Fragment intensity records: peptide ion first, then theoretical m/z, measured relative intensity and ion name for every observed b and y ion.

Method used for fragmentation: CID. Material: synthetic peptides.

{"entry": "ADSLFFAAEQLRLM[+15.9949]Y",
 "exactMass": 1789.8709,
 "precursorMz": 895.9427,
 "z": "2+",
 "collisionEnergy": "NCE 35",
 "peak_list": [[329.117, 12, "y2"], [442.201, 22, "y3"], [534.256, 17, "b5"], [598.302, 75, "y4"], [675.346, 8, "b12++"], [681.324, 8, "b6"], [702.853, 2, "y11++"], [711.386, 36, "y5"], [731.888, 18, "b13++"], [752.361, 12, "b7"], [759.395, 1, "y12++"], [805.406, 100, "b14++"], [823.398, 12, "b8"], [839.444, 24, "y6"], [952.441, 13, "b9"], [968.487, 31, "y7"], [1039.524, 34, "y8"], [1080.500, 20, "b10"], [1110.561, 29, "y9"], [1193.584, 52, "b11"], [1257.630, 24, "y10"], [1349.685, 64, "b12"], [1404.698, 7, "y11"], [1462.769, 40, "b13"]]}

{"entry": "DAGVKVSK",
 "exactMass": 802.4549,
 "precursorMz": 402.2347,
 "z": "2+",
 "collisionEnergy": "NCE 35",
 "peak_list": [[147.113, 6, "y1"], [187.071, 17, "b2"], [231.158, 1, "y4++"], [234.145, 6, "y2"], [244.093, 14, "b3"], [280.692, 1, "y5++"], [309.203, 51, "y6++"], [329.182, 1, "b7++"], [333.213, 9, "y3"], [343.161, 8, "b4"], [344.721, 100, "y7++"], [461.308, 25, "y4"], [471.256, 3, "b5"], [560.377, 9, "y5"], [570.325, 7, "b6"], [617.398, 57, "y6"], [657.357, 12, "b7"], [688.435, 1, "y7"]]}

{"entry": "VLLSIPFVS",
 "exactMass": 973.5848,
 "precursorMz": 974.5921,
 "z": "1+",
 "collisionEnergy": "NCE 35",
 "peak_list": [[413.276, 6, "b4"], [449.239, 100, "y4"], [526.360, 33, "b5"], [562.324, 4, "y5"], [649.356, 5, "y6"], [762.440, 3, "y7"], [770.481, 2, "b7"], [869.549, 12, "b8"], [875.524, 3, "y8"]]}

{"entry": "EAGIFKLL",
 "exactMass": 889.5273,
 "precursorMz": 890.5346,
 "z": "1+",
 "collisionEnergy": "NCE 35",
 "peak_list": [[371.193, 4, "b4"], [373.281, 7, "y3"], [518.261, 11, "b5"], [520.349, 7, "y4"], [646.356, 16, "b6"], [690.455, 5, "y6"], [759.440, 100, "b7"], [761.492, 5, "y7"]]}

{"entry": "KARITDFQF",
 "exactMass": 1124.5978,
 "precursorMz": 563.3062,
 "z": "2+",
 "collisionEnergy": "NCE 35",
 "peak_list": [[166.086, 1, "y1"], [235.166, 1, "b4++"], [294.145, 4, "y2"], [343.203, 1, "b6++"], [356.240, 2, "b3"], [416.737, 9, "b7++"], [441.213, 8, "y3"], [463.740, 12, "y7++"], [469.325, 3, "b4"], [480.767, 100, "b8++"], [556.240, 1, "y4"], [570.372, 2, "b5"], [685.399, 34, "b6"], [770.372, 1, "y6"], [832.468, 18, "b7"], [926.473, 2, "y7"], [960.526, 5, "b8"], [997.510, 6, "y8"]]}